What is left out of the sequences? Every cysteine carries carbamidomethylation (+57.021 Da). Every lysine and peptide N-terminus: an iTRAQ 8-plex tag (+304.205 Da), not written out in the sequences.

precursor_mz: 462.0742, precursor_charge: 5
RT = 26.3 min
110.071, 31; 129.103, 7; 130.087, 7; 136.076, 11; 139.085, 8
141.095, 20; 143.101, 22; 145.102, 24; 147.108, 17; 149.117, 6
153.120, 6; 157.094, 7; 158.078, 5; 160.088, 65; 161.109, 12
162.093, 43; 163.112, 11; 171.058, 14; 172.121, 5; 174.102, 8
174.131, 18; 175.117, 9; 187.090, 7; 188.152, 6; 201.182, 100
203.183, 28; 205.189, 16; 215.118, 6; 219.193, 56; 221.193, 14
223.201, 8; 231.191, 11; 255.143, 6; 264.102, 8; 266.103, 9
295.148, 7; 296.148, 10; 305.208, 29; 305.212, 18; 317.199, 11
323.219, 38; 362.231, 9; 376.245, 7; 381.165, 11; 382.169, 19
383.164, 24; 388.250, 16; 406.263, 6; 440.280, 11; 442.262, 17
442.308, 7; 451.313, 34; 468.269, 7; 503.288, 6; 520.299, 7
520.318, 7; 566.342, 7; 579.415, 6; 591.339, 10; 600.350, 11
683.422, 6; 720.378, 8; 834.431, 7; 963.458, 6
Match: TNAENEFVTIKK 90%
Molecular formula: C82[13C]21H172N25[15N]3O30; Calculated monoisotopic mass: 2305.3410 Da; Precursor error: -2.8 ppm; Explained intensity: 11%; Cleavages seen: 8 of 11; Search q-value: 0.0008; Precursor neutral mass: 2305.335 Da; Order taken from the database: F7-I10
Peaks accounted for: tag ion 305.208; b1 406.263; y2(2+) 442.308; y1 451.313; b2 520.299; b3 591.339; b4 720.378; b5 834.431; b6 963.458

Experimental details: This one is from Mus musculus. An isogenic pair of normal and Ras-transformed NIH-3T3 mouse fibroblasts was used to test how three chemically different Hsp90 inhibitors (geldanamycin, PU-H71, pochoxime A) change the proteome, and whether transformed cells are more sensitive. Cells were treated at IC25 doses or with DMSO for 24 h, and the eight conditions were multiplexed with iTRAQ 8-plex in three biological experiments, each fractionated before LC-MS/MS. Experimental condition: material: cultured fibroblast cells; time: 24 h treatment; medium: DMEM with 10% fetal bovine serum; mixed in run: normal NIH-3T3 and Ras-transformed NIH-3T3 cells treated with vehicle (DMSO), geldanamycin, PU-H71 or pochoxime A. The proteins had been digested by trypsin. Note that the instrument was TripleTOF 5600.